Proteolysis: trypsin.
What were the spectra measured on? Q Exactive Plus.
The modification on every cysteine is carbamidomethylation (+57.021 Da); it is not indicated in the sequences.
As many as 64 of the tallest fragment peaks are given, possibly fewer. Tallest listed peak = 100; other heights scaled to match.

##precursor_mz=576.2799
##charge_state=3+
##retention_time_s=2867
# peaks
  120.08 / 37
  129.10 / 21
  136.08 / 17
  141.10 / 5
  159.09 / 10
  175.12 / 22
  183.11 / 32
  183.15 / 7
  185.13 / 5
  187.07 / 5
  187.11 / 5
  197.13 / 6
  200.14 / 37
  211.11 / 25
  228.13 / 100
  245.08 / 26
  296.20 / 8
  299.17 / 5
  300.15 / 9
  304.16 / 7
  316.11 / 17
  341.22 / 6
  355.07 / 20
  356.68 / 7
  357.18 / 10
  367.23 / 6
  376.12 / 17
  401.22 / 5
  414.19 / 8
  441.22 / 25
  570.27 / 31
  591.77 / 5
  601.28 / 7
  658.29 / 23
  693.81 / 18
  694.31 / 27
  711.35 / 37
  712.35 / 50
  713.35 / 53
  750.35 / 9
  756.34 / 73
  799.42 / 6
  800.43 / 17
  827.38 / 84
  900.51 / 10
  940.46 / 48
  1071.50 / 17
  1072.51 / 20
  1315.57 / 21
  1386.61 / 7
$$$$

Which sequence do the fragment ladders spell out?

The precursor, m/z 576.2799 with charge state 3+, has neutral mass 1725.818 Da.

y series (read from the C-terminus; start 19.018, water plus a proton):
y1 175.12: +156.10 = R
y2 304.16: +129.04 = E
y3 441.22: +137.06 = H
y4 570.27: +129.05 = E
y5 756.34: +186.07 = W
y6 827.38: +71.04 = A
y7 940.46: +113.08 = L/I
y8 1071.50: +131.04 = M
y10 1315.57: +244.07 = a gap that may be D + E, or M(+15.99) + P (this step gives no order)
y11 1386.61: +71.04 = A
Difference between MH+ and the last y ion: 340.22 = a gap, not read here

Beginning at a proton (1.007), read the b ions from the N-terminus:
b2 228.13: +227.12 = a gap that may be A + R, or L/I + N, or Q + V (this step gives no order)
b3 341.22: +113.09 = L/I

Together the steps give [gap 227.12]LA[gap 244.07]MLAWEHER, with each open stretch written as its mass. Leu and Ile weigh the same, so both are written L.

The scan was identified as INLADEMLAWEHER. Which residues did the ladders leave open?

The gap of 227.12 is IN, calculated 227.127.
The gap of 244.07 is DE, calculated 244.070.
Total: 1725.814 Da calculated, 1725.818 Da from the precursor.

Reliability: 99%
Annotated peaks: immonium W = 159.09 | y1+ = 175.12 | int. LA = 185.13 | int. AD = 187.07 | a2+ = 200.14 | b2-NH3+ = 211.11 | b2+ = 228.13 | int. DE = 245.08 | int. NLA = 299.17 | int. LAD = 300.15 | y2+ = 304.16 | int. ADE = 316.11 | b3+ = 341.22 | int. DEM = 376.12 | y6++ = 414.19 | y3+ = 441.22 | y4+ = 570.27 | y9-H2O++ = 591.77 | y10++ = 658.29 | y11++ = 693.81 | y11++ iso1 = 694.31 | y12++ = 750.35 | y5+ = 756.34 | y6+ = 827.38 | y7+ = 940.46 | y8+ = 1071.50 | y8+ iso1 = 1072.51 | y10+ = 1315.57 | y11+ = 1386.61